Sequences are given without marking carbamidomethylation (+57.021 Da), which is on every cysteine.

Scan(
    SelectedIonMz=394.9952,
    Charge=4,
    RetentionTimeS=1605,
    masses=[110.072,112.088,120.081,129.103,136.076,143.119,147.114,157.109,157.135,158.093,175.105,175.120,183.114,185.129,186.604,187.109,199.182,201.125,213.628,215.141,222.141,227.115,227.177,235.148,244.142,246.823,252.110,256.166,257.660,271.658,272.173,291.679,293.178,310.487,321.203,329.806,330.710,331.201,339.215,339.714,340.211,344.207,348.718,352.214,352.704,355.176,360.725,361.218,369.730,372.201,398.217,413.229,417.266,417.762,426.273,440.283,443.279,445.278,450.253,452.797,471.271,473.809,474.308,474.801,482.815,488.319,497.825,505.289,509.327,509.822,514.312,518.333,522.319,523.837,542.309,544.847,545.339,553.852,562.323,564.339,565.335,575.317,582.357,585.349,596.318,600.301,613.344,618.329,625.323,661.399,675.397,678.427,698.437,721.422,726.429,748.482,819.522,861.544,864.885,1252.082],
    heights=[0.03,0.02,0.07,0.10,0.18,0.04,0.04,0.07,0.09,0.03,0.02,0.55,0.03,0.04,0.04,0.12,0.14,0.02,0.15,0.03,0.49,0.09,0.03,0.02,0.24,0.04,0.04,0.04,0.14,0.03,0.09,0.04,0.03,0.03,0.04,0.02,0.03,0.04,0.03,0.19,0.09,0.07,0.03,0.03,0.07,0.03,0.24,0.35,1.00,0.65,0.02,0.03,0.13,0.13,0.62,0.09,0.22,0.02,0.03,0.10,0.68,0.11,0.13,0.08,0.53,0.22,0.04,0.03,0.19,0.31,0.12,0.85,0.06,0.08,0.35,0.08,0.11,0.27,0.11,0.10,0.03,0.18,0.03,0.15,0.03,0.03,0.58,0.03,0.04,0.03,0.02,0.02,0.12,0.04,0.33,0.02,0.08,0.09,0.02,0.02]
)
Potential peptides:
  SRQVAALLPPRGRR, 0.99
Molecular formula: C67H121N27O17
Precursor mass error: +5.3 ppm
Matched intensity: 65%
Bonds covered: 9 of 13
Source protein: E3 ubiquitin-protein ligase CBL-C (CBLC, Q9ULV8)
Neutral mass: 1575.952 Da
Assigned peaks: {"y6++": 369.730, "y9++": 518.333, "b4": 471.271, "b3": 372.201, "y7++": 426.273, "b6": 613.344, "y1": 175.120, "y8++": 482.815, "y6-NH3++": 361.218, "b5": 542.309, "b7": 726.429, "y9-NH3++": 509.822, "y10++": 553.852, "b2": 244.142, "a6": 585.349, "internal-LL-CO": 199.182, "y7-NH3++": 417.762, "a7": 698.437, "a5": 514.312, "y10-NH3++": 545.339, "internal-PPRGR": 564.339, "b2-NH3": 227.115, "internal-AL-CO": 157.135, "y1-H2O": 157.109, "a3": 344.207, "b3++": 186.604, "internal-AAL": 256.166, "y6+++": 246.823, "y6-NH3": 721.422, "internal-AL": 185.129, "y5++": 321.203, "y1-NH3": 158.093, "b6-NH3": 596.318, "b5++": 271.658, "internal-LL": 227.177, "b3-NH3": 355.176, "imm. R-NH3": 112.088, "y12+++": 445.278}

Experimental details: The sample was obtained from Homo sapiens. Digestion enzyme: trypsin. Peptides were fragmented with HCD.